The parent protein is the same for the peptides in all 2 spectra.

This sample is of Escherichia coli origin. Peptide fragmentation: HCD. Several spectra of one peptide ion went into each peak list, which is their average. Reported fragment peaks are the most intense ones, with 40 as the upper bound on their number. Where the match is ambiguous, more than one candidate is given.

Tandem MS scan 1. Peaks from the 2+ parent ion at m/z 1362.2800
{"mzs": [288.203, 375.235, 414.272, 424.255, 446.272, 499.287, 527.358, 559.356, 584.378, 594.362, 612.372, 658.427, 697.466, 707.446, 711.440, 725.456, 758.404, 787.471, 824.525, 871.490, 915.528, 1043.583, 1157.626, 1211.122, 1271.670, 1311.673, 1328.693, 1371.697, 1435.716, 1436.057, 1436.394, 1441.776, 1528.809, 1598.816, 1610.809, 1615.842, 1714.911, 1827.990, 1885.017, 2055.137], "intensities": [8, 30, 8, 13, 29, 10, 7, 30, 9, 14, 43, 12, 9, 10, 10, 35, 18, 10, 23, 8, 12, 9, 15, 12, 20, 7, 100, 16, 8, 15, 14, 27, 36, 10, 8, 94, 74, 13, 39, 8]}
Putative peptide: KRAVITGLGIVSSIGNNQQEVLASLR
Reliability: firm
Other candidates: -
Fragment assignments: 288.203: y2 | 375.235: y3 | 446.272: y4 | 559.356: y5 | 658.427: y6 | 787.471: y7 | 915.528: y8 | 1043.583: y9 | 1157.626: y10 | 1271.670: y11 | 1311.673: y12-NH3 | 1328.693: y12 | 1441.776: y13 | 1528.809: y14 | 1598.816: y15-NH3 | 1615.842: y15 | 1714.911: y16 | 1827.990: y17 | 1885.017: y18 | 2055.137: y20

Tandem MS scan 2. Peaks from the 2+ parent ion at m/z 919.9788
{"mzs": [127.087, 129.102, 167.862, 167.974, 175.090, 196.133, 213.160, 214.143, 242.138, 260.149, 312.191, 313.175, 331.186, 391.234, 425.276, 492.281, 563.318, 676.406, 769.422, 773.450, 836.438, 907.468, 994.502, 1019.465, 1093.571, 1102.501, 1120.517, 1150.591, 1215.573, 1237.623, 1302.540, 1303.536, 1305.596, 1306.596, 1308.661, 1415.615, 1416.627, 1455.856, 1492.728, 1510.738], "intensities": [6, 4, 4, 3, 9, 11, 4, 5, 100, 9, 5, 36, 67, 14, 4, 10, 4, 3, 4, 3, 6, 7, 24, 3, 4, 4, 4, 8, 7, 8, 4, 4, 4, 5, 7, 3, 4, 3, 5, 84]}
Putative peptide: VTKAMASGVSAC(+57.02)LATPFK
Reliability: firm
Other candidates: -
Fragment assignments: 129.102: y1-H2O | 312.191: b3-NH3 | 391.234: y3 | 492.281: y4 | 563.318: y5 | 676.406: y6 | 836.438: y7 | 907.468: y8 | 994.502: y9 | 1093.571: y10 | 1150.591: y11 | 1237.623: y12 | 1308.661: y13 | 1492.728: y15-H2O | 1510.738: y15

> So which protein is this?
3-oxoacyl-[acyl-carrier-protein] synthase 1 (fabB, P0A953).

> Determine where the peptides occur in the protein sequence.
KRAVITGLGIVSSIGNNQQEVLASLR (2-27), VTKAMASGVSACLATPFK (134-151).

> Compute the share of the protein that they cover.
They account for 44 of the protein's 406 residues (11%).